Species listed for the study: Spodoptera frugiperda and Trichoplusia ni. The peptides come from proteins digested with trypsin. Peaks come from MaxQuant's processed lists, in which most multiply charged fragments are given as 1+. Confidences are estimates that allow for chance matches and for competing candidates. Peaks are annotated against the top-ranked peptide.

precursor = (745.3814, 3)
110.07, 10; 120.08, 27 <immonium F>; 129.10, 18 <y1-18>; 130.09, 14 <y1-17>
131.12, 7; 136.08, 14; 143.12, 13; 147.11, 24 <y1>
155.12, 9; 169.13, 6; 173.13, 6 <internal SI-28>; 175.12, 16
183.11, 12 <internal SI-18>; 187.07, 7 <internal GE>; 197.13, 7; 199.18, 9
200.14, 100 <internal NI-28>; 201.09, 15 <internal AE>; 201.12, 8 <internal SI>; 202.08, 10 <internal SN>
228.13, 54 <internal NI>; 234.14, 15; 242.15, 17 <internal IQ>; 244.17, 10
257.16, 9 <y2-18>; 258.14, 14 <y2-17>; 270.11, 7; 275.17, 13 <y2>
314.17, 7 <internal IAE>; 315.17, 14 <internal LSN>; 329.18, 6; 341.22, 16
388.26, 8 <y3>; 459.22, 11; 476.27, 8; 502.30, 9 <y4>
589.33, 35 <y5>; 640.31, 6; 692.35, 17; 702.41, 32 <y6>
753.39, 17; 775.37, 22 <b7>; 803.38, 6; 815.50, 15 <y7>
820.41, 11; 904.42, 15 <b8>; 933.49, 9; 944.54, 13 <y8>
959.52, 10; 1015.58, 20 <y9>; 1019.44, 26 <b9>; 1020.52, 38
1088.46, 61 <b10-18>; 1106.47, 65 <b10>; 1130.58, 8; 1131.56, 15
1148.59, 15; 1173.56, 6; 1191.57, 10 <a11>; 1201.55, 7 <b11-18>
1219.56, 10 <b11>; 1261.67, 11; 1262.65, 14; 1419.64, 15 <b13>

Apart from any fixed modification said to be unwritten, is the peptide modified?
Nope.

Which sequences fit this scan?
RPFSTGEEDSIAEILSNIQK
Certainty: 0.99

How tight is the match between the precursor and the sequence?
Against the calculated m/z of 745.3815, the error is -0.1 ppm.

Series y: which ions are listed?
y1, y2, y3, y4, y5, y6, y7, y8 and y9.

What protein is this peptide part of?
Citron rho-interacting kinase isoform X1 (LOC118274719, A0A9R0DCT7, Spodoptera frugiperda), residues 295 to 314 (shared; other genes: 1).

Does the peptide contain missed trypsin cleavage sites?
Missed cleavages: none.